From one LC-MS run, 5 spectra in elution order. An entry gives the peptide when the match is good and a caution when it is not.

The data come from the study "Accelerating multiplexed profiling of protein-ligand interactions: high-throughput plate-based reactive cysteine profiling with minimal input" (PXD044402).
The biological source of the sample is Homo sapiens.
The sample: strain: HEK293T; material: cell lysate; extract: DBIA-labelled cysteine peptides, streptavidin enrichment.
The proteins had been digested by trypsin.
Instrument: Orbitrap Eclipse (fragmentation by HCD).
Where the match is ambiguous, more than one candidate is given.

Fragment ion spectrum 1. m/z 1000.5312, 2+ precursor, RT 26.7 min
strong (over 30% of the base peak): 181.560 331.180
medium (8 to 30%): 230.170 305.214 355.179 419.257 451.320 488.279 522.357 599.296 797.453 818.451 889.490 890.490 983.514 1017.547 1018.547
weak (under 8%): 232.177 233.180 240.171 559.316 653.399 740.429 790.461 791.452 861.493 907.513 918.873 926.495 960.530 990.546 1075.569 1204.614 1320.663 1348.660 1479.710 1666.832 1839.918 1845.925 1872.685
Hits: unassigned

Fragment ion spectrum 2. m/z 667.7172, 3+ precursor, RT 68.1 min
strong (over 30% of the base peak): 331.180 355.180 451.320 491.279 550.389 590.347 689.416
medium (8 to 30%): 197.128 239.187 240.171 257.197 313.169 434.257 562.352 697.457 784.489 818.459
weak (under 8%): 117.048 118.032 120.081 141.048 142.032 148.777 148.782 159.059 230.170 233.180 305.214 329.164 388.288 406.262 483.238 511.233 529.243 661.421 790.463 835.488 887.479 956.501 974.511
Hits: unassigned

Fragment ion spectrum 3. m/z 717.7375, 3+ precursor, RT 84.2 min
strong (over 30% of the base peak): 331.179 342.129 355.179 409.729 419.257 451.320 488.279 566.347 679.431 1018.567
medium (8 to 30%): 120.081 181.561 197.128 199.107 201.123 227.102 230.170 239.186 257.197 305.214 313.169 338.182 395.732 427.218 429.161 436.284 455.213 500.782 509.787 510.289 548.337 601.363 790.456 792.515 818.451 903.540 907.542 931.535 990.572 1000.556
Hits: unassigned

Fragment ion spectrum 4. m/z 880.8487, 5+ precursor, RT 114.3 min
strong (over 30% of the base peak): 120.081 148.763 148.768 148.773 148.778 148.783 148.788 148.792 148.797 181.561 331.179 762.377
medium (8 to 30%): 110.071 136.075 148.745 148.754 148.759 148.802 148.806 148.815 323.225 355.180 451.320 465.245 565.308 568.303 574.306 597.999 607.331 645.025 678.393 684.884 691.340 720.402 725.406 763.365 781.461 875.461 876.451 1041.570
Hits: not identified

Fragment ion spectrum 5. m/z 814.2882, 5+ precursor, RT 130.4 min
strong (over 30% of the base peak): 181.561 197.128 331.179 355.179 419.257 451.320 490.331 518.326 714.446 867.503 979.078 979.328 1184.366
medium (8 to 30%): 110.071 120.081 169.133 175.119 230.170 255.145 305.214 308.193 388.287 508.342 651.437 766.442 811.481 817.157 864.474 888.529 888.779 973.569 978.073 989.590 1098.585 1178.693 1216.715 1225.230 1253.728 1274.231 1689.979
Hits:
  (+304.21)-NVPVITGSK(+304.21)DLQNVNITLRILFRPVASQLPR: 60%
Assigned peaks: b2 = 518.326 | b1 = 419.257 | b4 = 714.446 | y8 = 867.503 | b13-H2O++ = 979.078 | a2 = 490.331 | y2-NH3 = 255.145 | cleaved tag = 305.214 | y1 = 175.119 | immonium F = 120.081